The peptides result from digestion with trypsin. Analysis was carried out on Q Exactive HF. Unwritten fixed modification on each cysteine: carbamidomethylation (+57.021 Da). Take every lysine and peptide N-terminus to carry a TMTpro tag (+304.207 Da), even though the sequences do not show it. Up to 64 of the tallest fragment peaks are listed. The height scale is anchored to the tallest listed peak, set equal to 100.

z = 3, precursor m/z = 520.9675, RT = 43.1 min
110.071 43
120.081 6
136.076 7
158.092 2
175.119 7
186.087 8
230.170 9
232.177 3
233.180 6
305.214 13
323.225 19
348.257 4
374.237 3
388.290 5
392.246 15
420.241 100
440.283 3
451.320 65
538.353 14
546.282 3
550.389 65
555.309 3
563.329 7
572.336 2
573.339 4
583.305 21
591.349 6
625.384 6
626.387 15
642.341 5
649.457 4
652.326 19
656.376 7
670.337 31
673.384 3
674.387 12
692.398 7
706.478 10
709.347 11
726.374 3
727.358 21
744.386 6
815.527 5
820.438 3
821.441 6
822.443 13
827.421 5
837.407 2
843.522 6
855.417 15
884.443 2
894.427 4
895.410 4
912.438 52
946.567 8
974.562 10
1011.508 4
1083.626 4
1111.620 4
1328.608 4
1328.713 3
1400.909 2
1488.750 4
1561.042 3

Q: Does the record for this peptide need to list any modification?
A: No.

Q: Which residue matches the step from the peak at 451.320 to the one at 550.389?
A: They sit 99.069 apart, and that matches valine (V) (residue mass 99.068).

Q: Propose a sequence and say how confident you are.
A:
#1 DYSGQGVVK (99%)

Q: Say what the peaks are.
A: 136.076 -> imm(Y) | 158.092 -> internal GQ-28 | 186.087 -> internal GQ | 305.214 -> intact tag | 392.246 -> a1 | 420.241 -> b1 | 451.320 -> y1 | 550.389 -> y2 | 555.309 -> a2 | 583.305 -> b2 | 642.341 -> a3 | 649.457 -> y3 | 652.326 -> b3-18 | 670.337 -> b3 | 706.478 -> y4 | 709.347 -> b4-18 | 727.358 -> b4 | 827.421 -> a5 | 837.407 -> b5-18 | 855.417 -> b5 | 884.443 -> a6 | 894.427 -> b6-18 | 895.410 -> b6-17 | 912.438 -> b6 | 1011.508 -> b7

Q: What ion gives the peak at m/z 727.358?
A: The signal at m/z 727.358 is annotated b4: the first 4 residues (DYSG), charge 1+.